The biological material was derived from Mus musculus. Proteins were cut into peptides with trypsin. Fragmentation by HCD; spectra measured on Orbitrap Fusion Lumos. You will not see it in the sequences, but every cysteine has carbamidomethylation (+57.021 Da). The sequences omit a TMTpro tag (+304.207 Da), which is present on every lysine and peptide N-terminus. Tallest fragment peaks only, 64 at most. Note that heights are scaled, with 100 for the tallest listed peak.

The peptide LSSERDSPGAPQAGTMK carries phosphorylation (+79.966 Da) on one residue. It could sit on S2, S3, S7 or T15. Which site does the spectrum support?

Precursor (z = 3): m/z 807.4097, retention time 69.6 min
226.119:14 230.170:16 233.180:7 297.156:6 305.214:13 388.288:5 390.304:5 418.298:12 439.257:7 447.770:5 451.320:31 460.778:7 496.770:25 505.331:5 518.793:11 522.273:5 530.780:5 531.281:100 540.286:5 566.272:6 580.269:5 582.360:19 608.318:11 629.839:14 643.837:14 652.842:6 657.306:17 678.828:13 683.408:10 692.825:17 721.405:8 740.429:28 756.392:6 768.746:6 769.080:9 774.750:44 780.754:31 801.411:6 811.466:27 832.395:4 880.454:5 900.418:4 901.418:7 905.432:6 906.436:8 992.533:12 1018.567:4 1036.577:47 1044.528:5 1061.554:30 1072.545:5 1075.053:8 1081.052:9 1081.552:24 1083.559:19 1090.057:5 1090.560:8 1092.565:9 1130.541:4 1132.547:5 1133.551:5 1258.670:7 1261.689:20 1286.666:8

It sits on S7: LSSERDS[Phospho]PGAPQAGTMK. For b6^2 at 496.770, b4 at 721.405 and b6 at 992.533, S7 gives a match and placement on S3 gives none. On the basis of b6^2 at 496.770, b4 at 721.405 and b6 at 992.533, the site that fits is S7, not S2. A modification at S7 accounts for y4 at 740.429, y5 at 811.466 and y7 at 1036.577, whereas one at T15 does not.

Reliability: 0.99
Assigned peaks: [(451.320, "y1"), (582.360, "y2"), (683.408, "y3"), (740.429, "y4"), (811.466, "y5"), (1036.577, "y7"), (518.793, "y7^2"), (1261.689, "y10"), (418.298, "b1"), (505.331, "b2"), (721.405, "b4"), (439.257, "b5^2"), (992.533, "b6"), (496.770, "b6^2"), (580.269, "b7^2"), (657.306, "b9^2"), (692.825, "b10^2"), (1018.567, "y7-H2O"), (1061.554, "b7-H3PO4"), (531.281, "b7-H3PO4^2"), (608.318, "b9-H3PO4^2"), (1286.666, "b10-H3PO4"), (643.837, "b10-H3PO4^2"), (756.392, "b12-H3PO4^2"), (390.304, "a1"), (774.750, "p-H3PO4^3"), (801.411, "p-H2O^3"), (226.119, "int(PQ)"), (297.156, "int(APQ)"), (305.214, "cleaved tag")]